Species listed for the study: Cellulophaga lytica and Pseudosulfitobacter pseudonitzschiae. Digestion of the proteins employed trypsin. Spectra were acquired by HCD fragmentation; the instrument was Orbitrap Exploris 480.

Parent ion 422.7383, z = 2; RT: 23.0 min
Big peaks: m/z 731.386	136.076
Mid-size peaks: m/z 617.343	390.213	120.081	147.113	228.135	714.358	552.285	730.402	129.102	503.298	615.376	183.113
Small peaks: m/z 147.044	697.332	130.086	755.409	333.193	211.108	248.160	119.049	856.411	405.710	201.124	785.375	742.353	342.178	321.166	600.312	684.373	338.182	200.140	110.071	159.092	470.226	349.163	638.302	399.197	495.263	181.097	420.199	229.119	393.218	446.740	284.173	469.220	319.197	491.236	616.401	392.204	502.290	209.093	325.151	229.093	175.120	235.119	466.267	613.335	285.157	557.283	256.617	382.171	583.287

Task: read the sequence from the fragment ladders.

The neutral mass is 843.462 Da for the 2+ precursor at m/z 422.7383.

The y ions, taken from the C-terminus, build up from water plus a proton (19.018):
y1 147.113: +128.095 = K
y2 333.193: +186.080 = W
y3 390.213: +57.020 = G
y4 503.298: +113.085 = L/I
y5 617.343: +114.045 = N
y6 731.386: +114.043 = N
The whole peptide (MH+) lies 113.08 above the last y ion, matching L/I

b-ion series, N-terminus onward, starting at 1.007 (a proton):
b2 228.135: +227.128 = tentatively A + R, or L/I + N, or Q + V, order unknown
b3 342.178: +114.043 = N

LNNLGWK is the matched peptide, and its calculated mass is 843.460 Da. These steps cannot tell L from I.

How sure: 99%
Explained peaks: 731.386 y(6), 617.343 y(5), 390.213 y(3), 147.113 y(1), 228.135 b(2), 714.358 y(6)-NH3, 129.102 y(1)-H2O, 503.298 y(4), 130.086 y(1)-NH3, 333.193 y(2), 211.108 b(2)-NH3, 342.178 b(3), 600.312 y(5)-NH3, 200.140 a(2), 159.092 imm W, 399.197 int. NNLG, 325.151 b(3)-NH3, 229.093 int. NN, 285.157 int. NLG